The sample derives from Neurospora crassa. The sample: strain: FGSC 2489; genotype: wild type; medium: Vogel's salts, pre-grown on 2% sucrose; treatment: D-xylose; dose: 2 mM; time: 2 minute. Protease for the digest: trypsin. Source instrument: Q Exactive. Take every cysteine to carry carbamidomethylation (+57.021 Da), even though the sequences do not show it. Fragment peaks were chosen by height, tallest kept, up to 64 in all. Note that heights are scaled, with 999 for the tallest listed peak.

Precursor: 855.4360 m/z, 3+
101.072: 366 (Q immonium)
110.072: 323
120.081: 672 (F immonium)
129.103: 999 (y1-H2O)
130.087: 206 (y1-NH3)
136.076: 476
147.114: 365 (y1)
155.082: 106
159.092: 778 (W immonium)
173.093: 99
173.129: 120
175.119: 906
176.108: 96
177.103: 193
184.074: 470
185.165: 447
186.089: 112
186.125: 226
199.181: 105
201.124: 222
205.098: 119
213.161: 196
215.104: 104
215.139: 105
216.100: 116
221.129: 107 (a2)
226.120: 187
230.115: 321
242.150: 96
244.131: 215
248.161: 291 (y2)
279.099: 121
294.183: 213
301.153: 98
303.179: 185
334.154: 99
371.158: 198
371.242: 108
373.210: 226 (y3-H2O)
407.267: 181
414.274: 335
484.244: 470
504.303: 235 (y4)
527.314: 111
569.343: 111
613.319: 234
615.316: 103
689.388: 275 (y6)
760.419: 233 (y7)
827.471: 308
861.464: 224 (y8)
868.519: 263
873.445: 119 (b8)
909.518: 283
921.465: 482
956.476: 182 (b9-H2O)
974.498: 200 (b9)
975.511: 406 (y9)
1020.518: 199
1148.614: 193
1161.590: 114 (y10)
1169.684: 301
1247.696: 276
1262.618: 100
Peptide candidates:
1. FTDKPNGLTVTQTWNTANALE(me)TK, 90%
Chemical formula: C113H178N30O38
Calculated mass: 2563.2918 Da
Bonds covered: 10 of 22
Protein's organism: Neurospora crassa
Neutral mass: 2563.286 Da